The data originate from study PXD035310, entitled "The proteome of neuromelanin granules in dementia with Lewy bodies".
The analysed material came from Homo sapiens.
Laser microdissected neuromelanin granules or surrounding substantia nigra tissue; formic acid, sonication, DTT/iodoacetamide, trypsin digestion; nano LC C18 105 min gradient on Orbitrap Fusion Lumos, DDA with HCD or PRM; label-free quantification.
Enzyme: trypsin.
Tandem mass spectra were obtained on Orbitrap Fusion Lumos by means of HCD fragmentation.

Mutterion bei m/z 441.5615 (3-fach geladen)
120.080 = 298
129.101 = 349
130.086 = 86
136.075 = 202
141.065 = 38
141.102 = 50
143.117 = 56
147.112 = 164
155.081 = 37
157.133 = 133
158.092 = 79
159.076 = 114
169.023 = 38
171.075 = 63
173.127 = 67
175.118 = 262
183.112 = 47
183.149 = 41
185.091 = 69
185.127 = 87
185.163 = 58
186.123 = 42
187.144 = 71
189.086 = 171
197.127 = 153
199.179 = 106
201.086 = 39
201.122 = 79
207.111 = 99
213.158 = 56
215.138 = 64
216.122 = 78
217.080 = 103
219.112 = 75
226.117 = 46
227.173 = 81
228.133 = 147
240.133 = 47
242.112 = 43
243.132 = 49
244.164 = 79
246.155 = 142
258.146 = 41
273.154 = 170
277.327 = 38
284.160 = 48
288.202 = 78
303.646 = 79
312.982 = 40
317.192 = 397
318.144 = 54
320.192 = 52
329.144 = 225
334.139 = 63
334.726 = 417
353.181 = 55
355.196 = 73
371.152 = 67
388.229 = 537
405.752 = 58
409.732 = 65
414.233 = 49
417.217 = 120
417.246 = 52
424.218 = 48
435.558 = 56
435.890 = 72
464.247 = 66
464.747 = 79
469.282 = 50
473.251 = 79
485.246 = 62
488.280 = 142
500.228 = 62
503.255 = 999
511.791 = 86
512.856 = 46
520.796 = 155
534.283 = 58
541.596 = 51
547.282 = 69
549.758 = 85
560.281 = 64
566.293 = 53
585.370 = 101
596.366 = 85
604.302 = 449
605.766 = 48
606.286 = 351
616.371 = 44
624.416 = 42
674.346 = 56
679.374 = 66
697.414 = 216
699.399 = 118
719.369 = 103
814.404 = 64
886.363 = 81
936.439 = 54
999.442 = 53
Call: [Carbamidomethyl]-SKFADLTDAAAR
How sure: 0.65
Could also be: SK[Carbamidomethyl]FADLTDAAAR (0.10); anything else (0.25)
Measured neutral mass: 1321.663 Da
Marked peaks for the first candidate:
175.118,y1
246.155,y2
317.192,y3
388.229,y4
503.255,y5
604.302,y6
273.154,b2
606.286,b5
303.646,b5(2+)
719.369,b6
158.092,y1-17
485.246,y5-18
814.404,y8-18
473.251,b4-18
435.558,parent-18(3+)
329.144,internal DAAA
334.139,internal FAD
120.080,immonium F
435.890,parent-18(3+) 13C